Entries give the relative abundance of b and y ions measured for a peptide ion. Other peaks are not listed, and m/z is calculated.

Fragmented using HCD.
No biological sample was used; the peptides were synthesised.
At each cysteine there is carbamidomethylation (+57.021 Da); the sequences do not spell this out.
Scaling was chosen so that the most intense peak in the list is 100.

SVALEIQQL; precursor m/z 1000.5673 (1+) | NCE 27
[258.145,36%] "b3"
[260.160,27%] "y2"
[388.219,37%] "y3"
[500.271,100%] "b5"
[613.356,30%] "b6"
[741.414,18%] "b7"
[869.473,18%] "b8"

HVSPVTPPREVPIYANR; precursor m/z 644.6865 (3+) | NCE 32
[175.119,4%] "y1"
[237.135,33%] "b2"
[324.167,5%] "b3"
[648.857,1%] "b12++"
[656.362,5%] "y11++"
[706.886,2%] "y12++"
[733.399,2%] "y6"
[756.420,1%] "y13++"
[804.946,26%] "y14++"
[832.468,1%] "y7"
[848.462,100%] "y15++"
[897.997,24%] "y16++"
[961.510,1%] "y8"

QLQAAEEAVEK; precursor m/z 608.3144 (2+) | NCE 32
[147.113,26%] "y1"
[242.150,37%] "b2"
[276.155,36%] "y2"
[288.155,4%] "y5++"
[370.208,13%] "b3"
[375.224,23%] "y3"
[441.246,2%] "b4"
[446.261,30%] "y4"
[487.743,2%] "y9++"
[575.304,33%] "y5"
[704.346,48%] "y6"
[775.383,78%] "y7"
[846.420,100%] "y8"
[974.479,59%] "y9"
[1069.516,1%] "b10"
[1087.563,7%] "y10"

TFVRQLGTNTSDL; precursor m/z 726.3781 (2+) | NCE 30
[132.102,19%] "y1"
[247.129,44%] "y2"
[249.123,47%] "b2"
[334.161,14%] "y3"
[348.192,5%] "b3"
[435.209,8%] "y4"
[504.293,22%] "b4"
[509.277,14%] "b9++"
[559.801,37%] "b10++"
[632.352,24%] "b5"
[660.831,5%] "b12++"
[707.321,5%] "y7"
[745.436,100%] "b6"
[802.457,40%] "b7"
[903.505,50%] "b8"
[1017.548,46%] "b9"
[1104.564,14%] "y10"
[1118.595,30%] "b10"
[1203.633,13%] "y11"
[1205.627,19%] "b11"
[1320.654,15%] "b12"

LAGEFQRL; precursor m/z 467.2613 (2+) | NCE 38
[132.102,9%] "y1"
[185.128,25%] "b2"
[242.150,8%] "b3"
[288.203,8%] "y2"
[416.262,11%] "y3"
[563.330,43%] "y4"
[692.373,12%] "y5"
[749.394,100%] "y6"
[820.431,80%] "y7"

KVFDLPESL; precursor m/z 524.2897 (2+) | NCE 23
[132.102,39%] "y1"
[219.134,95%] "y2"
[228.171,5%] "b2"
[348.177,4%] "y3"
[350.705,8%] "b6++"
[375.239,9%] "b3"
[415.226,9%] "b7++"
[445.229,91%] "y4"
[458.742,17%] "b8++"
[490.266,14%] "b4"
[558.313,10%] "y5"
[603.350,90%] "b5"
[673.340,2%] "y6"
[700.403,6%] "b6"
[820.409,4%] "y7"
[829.445,100%] "b7"
[916.477,53%] "b8"

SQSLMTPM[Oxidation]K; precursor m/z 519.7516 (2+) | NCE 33
[147.113,53%] "y1"
[216.098,89%] "b2"
[294.148,6%] "y2"
[303.130,23%] "b3"
[391.201,100%] "y3"
[492.249,34%] "y4"
[623.289,28%] "y5"
[736.373,23%] "y6"
[823.405,89%] "y7"

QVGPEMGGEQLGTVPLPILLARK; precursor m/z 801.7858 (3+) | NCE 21
[228.134,38%] "b2"
[405.782,15%] "y7++"
[510.850,54%] "y9++"
[560.384,8%] "y10++"
[639.419,15%] "y12++"
[695.961,8%] "y13++"
[759.990,8%] "y14++"
[810.556,15%] "y7"
[853.022,15%] "y16++"
[881.533,100%] "y17++"
[947.053,38%] "y18++"
[1020.693,62%] "y9"
[1060.101,23%] "y20++"
[1088.612,77%] "y21++"

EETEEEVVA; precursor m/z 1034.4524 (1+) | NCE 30
[189.123,4%] "y2"
[259.092,100%] "b2"
[360.140,70%] "b3"
[489.183,72%] "b4"
[618.225,51%] "b5"
[747.268,63%] "b6"
[846.336,29%] "b7"
[945.405,5%] "b8"

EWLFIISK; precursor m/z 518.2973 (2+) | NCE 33
[147.113,25%] "y1"
[234.145,99%] "y2"
[316.129,19%] "b2"
[347.229,90%] "y3"
[360.736,5%] "y6++"
[429.213,4%] "b3"
[460.313,67%] "y4"
[576.282,2%] "b4"
[607.381,100%] "y5"
[720.465,65%] "y6"
[906.545,3%] "y7"

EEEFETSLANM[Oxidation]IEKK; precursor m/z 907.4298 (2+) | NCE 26
[275.208,50%] "y2"
[388.135,50%] "b3"
[713.866,50%] "y12++"
[778.387,100%] "y13++"
[849.450,50%] "y7"
[962.534,50%] "y8"
[1049.566,75%] "y9"
[1150.614,75%] "y10"
[1279.656,50%] "y11"

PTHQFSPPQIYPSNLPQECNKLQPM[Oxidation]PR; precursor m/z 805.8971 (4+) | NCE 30
[272.172,1%] "y2"
[398.193,13%] "b7++"
[446.719,10%] "b8++"
[464.225,5%] "b4"
[505.247,2%] "y12+++"
[510.749,58%] "b9++"
[516.260,19%] "y4"
[567.291,29%] "b10++"
[611.294,10%] "b5"
[642.317,20%] "y16+++"
[644.318,10%] "y5"
[648.822,9%] "b11++"
[696.672,10%] "y17+++"
[697.349,7%] "b12++"
[698.326,32%] "b6"
[757.366,48%] "y12++"
[795.378,5%] "b7"
[813.908,9%] "y13++"
[841.754,7%] "y21+++"
[870.930,7%] "y14++"
[885.497,1%] "y7"
[914.446,11%] "y15++"
[962.972,100%] "y16++"
[1020.490,30%] "b9"
[1044.504,19%] "y17++"
[1101.046,5%] "y18++"
[1133.574,16%] "b10"
[1159.571,3%] "y9"
[1213.601,1%] "y20++"
[1296.637,9%] "b11"
[1513.725,10%] "y12"